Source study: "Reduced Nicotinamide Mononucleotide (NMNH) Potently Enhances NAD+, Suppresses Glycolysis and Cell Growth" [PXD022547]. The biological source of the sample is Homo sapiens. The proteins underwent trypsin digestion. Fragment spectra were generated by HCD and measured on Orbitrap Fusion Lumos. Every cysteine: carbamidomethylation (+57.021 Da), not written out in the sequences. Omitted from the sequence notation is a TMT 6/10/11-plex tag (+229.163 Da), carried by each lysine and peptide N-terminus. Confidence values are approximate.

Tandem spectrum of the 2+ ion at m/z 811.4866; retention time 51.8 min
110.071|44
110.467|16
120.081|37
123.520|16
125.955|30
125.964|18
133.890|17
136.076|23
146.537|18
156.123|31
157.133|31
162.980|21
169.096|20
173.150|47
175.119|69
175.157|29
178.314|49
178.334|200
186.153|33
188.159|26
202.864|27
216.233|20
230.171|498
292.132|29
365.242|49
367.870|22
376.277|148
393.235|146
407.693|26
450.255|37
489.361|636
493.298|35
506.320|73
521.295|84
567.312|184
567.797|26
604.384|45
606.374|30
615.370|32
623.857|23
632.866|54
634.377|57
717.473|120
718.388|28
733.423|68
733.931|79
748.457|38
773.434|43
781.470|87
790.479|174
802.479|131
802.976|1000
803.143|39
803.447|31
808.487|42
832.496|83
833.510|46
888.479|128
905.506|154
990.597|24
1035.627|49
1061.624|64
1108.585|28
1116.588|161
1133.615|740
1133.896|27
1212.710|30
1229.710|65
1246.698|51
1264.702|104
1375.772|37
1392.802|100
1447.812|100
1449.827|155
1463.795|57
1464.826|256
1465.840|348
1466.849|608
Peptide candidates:
  YGAIRDIDLK [near certain, 99%]
Mods: only the fixed ones | Formula: C68[13C]8H126N16[15N]2O20 | Calculated mass: 1620.9605 Da | Precursor error: -1.1 ppm | Share of listed intensity explained: 57% | Cleavages seen: 9 of 9 | Source protein: Serine/arginine-rich splicing factor 1 (SRSF1, Q07955) | Location: 39-48 | Measured neutral mass: 1620.959 Da | Order not fixed by the main ion series: none
Annotation:
ion	m/z
Imm-Y	136.076
intact tag	230.171
a1	365.242
y1	376.277
b1	393.235
b2	450.255
y2	489.361
a3	493.298
b3	521.295
b8(2+)	567.312
y3	604.384
y9-H2O(2+)	606.374
y9(2+)	615.370
b9(2+)	623.857
b4	634.377
y4	717.473
b5	790.479
p-H2O(2+)	802.479
p-NH3(2+)	802.976
y5	832.496
b6-NH3	888.479
b6	905.506
b8-NH3	1116.588
b8	1133.615
y9-NH3	1212.710
b9	1246.698